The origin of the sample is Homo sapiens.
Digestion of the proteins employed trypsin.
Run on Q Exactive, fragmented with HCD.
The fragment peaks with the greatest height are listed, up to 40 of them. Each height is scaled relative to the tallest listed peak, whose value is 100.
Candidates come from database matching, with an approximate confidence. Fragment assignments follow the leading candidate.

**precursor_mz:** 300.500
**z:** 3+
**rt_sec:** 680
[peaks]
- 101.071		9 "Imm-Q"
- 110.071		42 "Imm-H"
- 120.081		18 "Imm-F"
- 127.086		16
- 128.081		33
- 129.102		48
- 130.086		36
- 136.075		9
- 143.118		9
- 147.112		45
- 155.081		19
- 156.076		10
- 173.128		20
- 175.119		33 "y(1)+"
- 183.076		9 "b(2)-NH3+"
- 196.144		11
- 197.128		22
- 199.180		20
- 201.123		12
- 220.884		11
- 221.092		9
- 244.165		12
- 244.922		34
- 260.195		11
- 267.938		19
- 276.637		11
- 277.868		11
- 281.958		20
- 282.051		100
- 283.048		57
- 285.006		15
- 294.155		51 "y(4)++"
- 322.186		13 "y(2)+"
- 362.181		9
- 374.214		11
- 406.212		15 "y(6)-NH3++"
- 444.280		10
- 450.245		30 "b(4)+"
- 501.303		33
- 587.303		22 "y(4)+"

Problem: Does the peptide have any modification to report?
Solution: No.

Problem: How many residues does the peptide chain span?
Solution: The peptide has 7 residues.

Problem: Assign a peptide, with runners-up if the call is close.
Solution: AQIHQFR (confidence 98%)

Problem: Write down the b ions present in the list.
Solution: b4.

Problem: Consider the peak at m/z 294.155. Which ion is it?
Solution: Peak at m/z 294.155, assigned y(4)++: the last 4 residues (HQFR), charge 2+.

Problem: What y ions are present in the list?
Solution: y1, y2 and y4.